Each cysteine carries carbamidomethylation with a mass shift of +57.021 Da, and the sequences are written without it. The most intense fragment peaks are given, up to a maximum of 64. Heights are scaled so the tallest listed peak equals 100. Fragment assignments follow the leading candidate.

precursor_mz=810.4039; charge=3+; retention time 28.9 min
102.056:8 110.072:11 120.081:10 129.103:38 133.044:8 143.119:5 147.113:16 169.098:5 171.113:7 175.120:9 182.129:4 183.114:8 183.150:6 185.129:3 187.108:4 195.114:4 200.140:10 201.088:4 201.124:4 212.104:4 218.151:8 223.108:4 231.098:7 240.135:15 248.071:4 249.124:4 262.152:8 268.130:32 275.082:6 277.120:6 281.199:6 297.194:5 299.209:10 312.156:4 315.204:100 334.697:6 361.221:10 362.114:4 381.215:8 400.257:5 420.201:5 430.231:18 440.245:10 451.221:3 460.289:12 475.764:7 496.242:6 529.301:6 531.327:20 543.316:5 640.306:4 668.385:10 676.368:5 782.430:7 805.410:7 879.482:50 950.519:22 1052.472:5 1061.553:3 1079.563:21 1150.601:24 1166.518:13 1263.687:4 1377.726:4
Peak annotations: immonium E (102.056), immonium H (110.072), immonium F (120.081), immonium C(cam) (133.044), AV-CO internal (143.119), AP internal (169.098), AV internal (171.113), y(1) (175.120), b(2)-H2O (182.129), b(2)-NH3 (183.114), LA internal (185.129), VS internal (187.108), b(2) (200.140), AE internal (201.088), VT internal (201.124), PN internal (212.104), TE internal (231.098), SC internal (248.071), EF-CO internal (249.124), y(2) (262.152), CN internal (275.082), EF internal (277.120), b(3)-H2O (281.199), b(3) (299.209), y(6)++ (334.697), y(3) (361.221), SCN internal (362.114), b(4) (400.257), APNH internal (420.201), y(8)++ (440.245), y(4) (460.289), y(9)++ (475.764), b(5) (529.301), y(5) (531.327), b(11)++ (640.306), y(6) (668.385), b(6) (676.368), y(7) (782.430), b(7) (805.410), y(8) (879.482), y(9) (950.519), b(9) (1052.472), y(10)-H2O (1061.553), y(10) (1079.563), y(11) (1150.601), b(10) (1166.518), y(12) (1263.687), y(13) (1377.726)
Best hit: KAVTEFESCNLAEAPNHAVVSR
P(correct): 99%
Runners-up: none close
Formula: C103H165N31O35S; Theoretical neutral mass: 2428.1805 Da; Precursor mass error: +3.9 ppm; Intensity explained: 61%; Cleavages seen: 19 of 21; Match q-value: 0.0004; Observed mass: 2428.190 Da

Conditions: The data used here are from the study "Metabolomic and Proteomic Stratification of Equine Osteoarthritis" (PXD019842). The specimen is from Equus caballus. The sample: material: synovial fluid; extract: native (no depletion). For digestion, trypsin was used. Instrument = Q Exactive.